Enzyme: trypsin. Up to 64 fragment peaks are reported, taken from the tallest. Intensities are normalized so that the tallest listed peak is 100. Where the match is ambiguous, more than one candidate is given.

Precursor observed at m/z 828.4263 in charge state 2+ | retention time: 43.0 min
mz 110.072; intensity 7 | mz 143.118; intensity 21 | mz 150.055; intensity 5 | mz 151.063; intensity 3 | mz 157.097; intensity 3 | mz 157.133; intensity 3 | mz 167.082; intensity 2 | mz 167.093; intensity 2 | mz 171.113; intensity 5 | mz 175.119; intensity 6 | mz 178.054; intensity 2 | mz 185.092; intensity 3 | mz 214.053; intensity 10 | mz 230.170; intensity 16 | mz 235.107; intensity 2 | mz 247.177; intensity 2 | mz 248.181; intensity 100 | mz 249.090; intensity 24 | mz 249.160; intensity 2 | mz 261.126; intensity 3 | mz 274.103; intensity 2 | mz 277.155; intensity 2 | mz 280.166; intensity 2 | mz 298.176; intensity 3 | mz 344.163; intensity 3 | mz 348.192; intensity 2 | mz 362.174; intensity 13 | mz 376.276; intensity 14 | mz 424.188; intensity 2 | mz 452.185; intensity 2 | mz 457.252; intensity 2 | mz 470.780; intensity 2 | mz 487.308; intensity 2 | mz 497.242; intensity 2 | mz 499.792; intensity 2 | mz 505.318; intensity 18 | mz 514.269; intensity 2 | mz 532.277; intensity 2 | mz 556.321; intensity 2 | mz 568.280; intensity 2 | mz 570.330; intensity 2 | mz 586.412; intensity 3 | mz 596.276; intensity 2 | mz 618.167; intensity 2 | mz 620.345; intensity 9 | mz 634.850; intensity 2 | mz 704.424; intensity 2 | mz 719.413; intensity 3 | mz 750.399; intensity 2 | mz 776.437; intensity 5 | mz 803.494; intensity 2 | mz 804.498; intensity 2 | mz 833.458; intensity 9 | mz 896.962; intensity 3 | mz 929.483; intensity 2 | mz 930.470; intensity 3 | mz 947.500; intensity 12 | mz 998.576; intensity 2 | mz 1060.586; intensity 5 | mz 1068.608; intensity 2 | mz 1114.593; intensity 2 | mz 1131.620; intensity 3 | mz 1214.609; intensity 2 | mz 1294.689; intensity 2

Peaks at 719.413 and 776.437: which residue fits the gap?
The separation is 57.024, consistent with glycine (G) at residue mass 57.021.

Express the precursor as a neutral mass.
Mass (neutral) 1654.838 Da, computed as (m/z − 1.00728) × 2.

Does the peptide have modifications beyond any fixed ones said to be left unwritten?
Yes; oxidation on M2 and a TMT 6/10/11-plex tag on K13.

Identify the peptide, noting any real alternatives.
TM[Oxidation]LYAINGGVDEK[TMT6plex] (very high, 99%)

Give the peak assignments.
b2-CH4SO = 185.092, tag ion = 230.170, b2 = 249.090, b3-CH4SO = 298.176, b3-H2O = 344.163, internal-LYA = 348.192, b3 = 362.174, y1 = 376.276, internal-M[Oxidation]LY = 424.188, y2-H2O = 487.308, y2 = 505.318, b5-CH4SO = 532.277, a5 = 568.280, b5 = 596.276, y3 = 620.345, y4 = 719.413, y5 = 776.437, y6 = 833.458, y7-H2O = 929.483, y7-NH3 = 930.470, y7 = 947.500, y8 = 1060.586, y9-NH3 = 1114.593, y9 = 1131.620, y10 = 1294.689

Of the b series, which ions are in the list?
b2, b3 and b5.

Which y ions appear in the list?
y1, y2, y3, y4, y5, y6, y7, y8, y9 and y10.

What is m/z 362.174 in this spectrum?
m/z 362.174: b3, the first 3 residues (TML), charge 1+.

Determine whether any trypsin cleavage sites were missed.
No.